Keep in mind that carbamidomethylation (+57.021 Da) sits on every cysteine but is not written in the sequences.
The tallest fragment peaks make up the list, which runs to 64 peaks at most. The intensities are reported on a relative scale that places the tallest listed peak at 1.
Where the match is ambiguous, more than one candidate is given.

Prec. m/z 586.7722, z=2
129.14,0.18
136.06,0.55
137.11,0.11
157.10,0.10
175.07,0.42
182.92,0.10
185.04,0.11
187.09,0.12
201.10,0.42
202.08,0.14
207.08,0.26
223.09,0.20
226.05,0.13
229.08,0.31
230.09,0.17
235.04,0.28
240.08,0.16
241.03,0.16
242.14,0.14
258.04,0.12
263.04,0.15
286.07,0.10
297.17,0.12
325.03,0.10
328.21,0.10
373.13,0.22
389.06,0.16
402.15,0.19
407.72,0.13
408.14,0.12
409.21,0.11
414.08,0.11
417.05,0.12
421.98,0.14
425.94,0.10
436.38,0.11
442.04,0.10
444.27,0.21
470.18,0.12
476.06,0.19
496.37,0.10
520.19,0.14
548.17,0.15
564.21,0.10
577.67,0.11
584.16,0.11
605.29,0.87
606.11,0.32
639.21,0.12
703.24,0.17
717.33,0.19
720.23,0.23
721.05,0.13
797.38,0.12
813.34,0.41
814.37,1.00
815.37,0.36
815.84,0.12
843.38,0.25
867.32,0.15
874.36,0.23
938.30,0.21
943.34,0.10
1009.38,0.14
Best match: YAAFDGPFER (99%)
Modifications: none
Formula: C55H73N13O16
Theoretical neutral mass: 1171.5298 Da
Share of listed intensity explained: 29%
Protein: Sugar transferase (Tery_2521, Q111U7)
Species: Trichodesmium erythraeum
Neutral mass: 1171.530 Da
Order not fixed by the main ion series: P7-E9
Fragment ions:
- y1, 175.07
- y4, 548.17
- y5, 605.29
- y6, 720.23
- y7, 867.32
- y8, 938.30
- y9, 1009.38
- b2, 235.04
- y1-18, 157.10
- y2-18, 286.07
- y6-17, 703.24
- a2, 207.08
- parent-18(2+), 577.67
- y5 iso1, 606.11
- y6 iso1, 721.05

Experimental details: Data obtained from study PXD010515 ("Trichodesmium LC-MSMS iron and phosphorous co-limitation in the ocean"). Taxonomy: Trichodesmium erythraeum IMS101. Conditions of this sample: strain: IMS101. Digest: trypsin. Measured on Orbitrap Fusion. The fragment scans are low resolution (about ±0.5 m/z).